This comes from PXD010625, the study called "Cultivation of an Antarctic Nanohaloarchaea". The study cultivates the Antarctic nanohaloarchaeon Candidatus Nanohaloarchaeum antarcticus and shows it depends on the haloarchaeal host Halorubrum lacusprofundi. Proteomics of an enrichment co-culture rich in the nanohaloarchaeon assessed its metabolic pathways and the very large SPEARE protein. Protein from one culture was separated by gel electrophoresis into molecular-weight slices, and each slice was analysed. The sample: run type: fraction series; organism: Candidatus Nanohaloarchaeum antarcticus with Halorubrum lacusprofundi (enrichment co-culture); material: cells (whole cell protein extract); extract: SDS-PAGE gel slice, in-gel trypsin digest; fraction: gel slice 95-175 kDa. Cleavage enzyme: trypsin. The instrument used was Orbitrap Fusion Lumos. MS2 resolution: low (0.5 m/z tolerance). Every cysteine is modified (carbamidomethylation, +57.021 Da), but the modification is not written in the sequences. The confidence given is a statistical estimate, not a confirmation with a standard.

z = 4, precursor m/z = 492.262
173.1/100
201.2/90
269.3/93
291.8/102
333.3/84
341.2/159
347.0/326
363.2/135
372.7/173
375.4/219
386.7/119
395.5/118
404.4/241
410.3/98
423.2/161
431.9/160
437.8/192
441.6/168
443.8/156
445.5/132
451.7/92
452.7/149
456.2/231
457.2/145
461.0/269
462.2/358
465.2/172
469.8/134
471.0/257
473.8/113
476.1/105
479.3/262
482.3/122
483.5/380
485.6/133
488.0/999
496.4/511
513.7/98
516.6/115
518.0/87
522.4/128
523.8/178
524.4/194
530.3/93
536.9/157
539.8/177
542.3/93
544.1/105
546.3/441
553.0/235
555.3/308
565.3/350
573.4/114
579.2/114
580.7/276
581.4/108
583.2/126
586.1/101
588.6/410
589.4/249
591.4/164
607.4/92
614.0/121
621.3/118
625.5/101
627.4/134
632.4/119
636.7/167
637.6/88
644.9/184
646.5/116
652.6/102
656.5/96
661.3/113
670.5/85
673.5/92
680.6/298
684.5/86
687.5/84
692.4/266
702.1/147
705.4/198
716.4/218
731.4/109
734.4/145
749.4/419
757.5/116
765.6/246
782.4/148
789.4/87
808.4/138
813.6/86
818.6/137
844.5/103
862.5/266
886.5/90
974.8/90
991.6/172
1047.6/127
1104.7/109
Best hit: SDKPHQNLAIIGHVDHGK
Match confidence: firm, 99%
Modified residues: none
Elemental formula: C85H136N28O26
Theoretical neutral mass: 1965.0181 Da
Explained intensity: 29%
Bonds covered: 11 of 17
Measured neutral mass: 1965.019 Da
Assigned peaks:
  341.2 y3+
  456.2 y4+
  555.3 y5+
  692.4 y6+
  749.4 y7+
  862.5 y8+
  523.8 y10++
  818.6 y15++
  546.3 y15+++
  565.3 b5+
  404.4 b7++
  991.6 b9+
  496.4 b9++
  1104.7 b10+
  553.0 b10++
  813.6 b15++
  731.4 y7-H2O+
  844.5 y8-H2O+
  789.4 b7-H2O+
  347.0 b6++ or y6++
  588.6 b16+++ or y16+++